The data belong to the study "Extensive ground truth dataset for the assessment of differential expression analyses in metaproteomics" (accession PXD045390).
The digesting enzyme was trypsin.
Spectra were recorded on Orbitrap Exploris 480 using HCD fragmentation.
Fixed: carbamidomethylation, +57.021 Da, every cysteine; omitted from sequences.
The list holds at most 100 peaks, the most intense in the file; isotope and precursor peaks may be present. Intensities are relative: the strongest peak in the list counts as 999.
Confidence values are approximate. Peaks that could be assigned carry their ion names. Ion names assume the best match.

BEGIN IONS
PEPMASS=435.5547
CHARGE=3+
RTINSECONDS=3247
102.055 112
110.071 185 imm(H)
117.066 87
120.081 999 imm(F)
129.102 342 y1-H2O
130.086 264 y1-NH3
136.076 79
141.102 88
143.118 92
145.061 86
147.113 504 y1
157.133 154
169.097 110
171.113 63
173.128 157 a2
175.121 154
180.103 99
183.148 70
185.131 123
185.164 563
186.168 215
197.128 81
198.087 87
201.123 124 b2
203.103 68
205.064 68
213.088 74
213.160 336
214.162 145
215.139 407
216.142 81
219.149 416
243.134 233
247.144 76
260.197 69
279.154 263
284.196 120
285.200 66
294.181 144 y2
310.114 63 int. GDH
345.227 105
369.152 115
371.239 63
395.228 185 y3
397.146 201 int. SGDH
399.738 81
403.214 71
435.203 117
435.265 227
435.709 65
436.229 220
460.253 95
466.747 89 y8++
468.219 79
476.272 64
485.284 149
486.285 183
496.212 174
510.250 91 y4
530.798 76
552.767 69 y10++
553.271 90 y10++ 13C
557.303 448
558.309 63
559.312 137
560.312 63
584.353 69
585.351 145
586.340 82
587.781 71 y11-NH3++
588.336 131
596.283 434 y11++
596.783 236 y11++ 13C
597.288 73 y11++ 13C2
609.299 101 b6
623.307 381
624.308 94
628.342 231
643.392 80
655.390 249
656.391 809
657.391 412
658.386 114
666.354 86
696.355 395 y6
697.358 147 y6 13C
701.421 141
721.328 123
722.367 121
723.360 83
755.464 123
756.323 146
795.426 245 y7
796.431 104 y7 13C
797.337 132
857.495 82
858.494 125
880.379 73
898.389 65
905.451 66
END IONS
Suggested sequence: ISGDHVSVDTFK
Confidence: 0.50
Runners-up: LSGDHVSVDTFK 0.50
Mass alone cannot separate the I and L versions.